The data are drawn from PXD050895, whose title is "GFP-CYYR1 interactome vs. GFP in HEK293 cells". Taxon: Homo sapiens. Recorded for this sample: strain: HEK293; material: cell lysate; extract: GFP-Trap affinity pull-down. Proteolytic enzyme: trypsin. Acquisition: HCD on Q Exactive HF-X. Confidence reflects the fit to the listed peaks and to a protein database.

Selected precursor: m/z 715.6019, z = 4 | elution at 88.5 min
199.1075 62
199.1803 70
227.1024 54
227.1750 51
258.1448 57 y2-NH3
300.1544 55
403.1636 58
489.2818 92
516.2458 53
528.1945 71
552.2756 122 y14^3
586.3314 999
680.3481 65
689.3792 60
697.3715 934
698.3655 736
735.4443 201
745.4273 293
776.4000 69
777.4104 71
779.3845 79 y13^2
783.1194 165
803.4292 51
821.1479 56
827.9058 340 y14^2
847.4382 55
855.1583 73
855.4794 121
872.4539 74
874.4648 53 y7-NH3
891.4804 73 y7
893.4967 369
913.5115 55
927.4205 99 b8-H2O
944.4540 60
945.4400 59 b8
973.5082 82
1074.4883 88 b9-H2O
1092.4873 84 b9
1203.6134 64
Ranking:
1. EADLSWKDFLPEGEDVHNFLLEQK, 0.60
2. another sequence or form, 0.40
Probable co-eluting peptide: M[Oxidation]LLDPMGGIVMTNDGNAILR, charge 3, m/z 716.36; its peaks: y8 at 872.4539, b9 at 944.4540, y9 at 973.5082, y11 at 1203.6134